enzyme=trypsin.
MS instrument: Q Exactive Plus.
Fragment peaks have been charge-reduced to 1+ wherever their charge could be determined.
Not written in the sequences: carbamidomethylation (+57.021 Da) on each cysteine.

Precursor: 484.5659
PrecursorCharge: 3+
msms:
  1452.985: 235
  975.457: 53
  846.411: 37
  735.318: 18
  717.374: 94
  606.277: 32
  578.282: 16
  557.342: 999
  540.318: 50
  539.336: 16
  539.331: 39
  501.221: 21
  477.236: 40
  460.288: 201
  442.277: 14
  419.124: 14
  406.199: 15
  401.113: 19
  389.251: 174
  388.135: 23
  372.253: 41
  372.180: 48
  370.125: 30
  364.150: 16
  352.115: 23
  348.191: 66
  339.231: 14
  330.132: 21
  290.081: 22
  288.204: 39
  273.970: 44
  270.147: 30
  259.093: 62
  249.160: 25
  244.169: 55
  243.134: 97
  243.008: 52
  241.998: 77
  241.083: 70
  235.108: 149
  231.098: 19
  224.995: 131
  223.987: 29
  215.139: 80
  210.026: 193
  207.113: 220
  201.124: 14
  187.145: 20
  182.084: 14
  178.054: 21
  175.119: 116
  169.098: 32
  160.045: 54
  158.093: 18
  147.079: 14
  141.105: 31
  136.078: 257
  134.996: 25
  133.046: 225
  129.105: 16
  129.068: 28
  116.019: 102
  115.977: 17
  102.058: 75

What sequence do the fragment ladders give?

The neutral mass is 1450.676 Da for the 3+ precursor at m/z 484.5659.

Series: y; read from: C-terminus; start: water plus a proton (19.018):
y1 175.119: +156.101 = R
y2 288.204: +113.085 = L/I
y3 389.251: +101.047 = T
y4 460.288: +71.037 = A
y5 557.342: +97.054 = P
y6 717.374: +160.032 = C(+57.02)
y7 846.411: +129.037 = E
y8 975.457: +129.046 = E
The whole peptide (MH+) lies 476.23 above the last y ion, matching a gap, not read here

b ladder (N-terminus first), start = proton (1.007):
b2 235.108: +234.101 = a gap, perhaps A + Y, or F + S, or H + P
b3 348.191: +113.083 = L/I
b4 477.236: +129.045 = E
b5 606.277: +129.041 = E
b6 735.318: +129.041 = E

These steps get as far as (234.101 Da)LEEECPATLR, leaving the gaps open. L stands for leucine or isoleucine, which have the same mass.

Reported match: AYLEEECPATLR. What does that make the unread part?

234.101: AY, 234.100 by calculation
The whole peptide comes to 1450.676 Da, against 1450.676 measured.

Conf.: 99%
Labelled peaks:
557.34  y5
136.08  imm(Y)
207.11  a2
460.29  y4
389.25  y3
235.11  b2
175.12  y1
243.13  LE internal
717.37  y6
215.14  TL internal
241.08  EE-H2O internal
348.19  b3
259.09  EE internal
975.46  y8
540.32  y5-NH3
372.18  LEE internal
477.24  b4
288.20  y2
539.33  y5-H2O
846.41  y7
169.10  PA internal
606.28  b5
270.15  PAT internal
370.13  EEE-H2O internal
388.14  EEE internal
290.08  EC internal
501.22  LEEE internal
187.15  TL-CO internal
401.11  EEC-H2O internal
231.10  EE-CO internal
158.09  y1-NH3
735.32  b6
578.28  a5
406.20  YLE internal
419.12  EEC internal
442.28  y4-H2O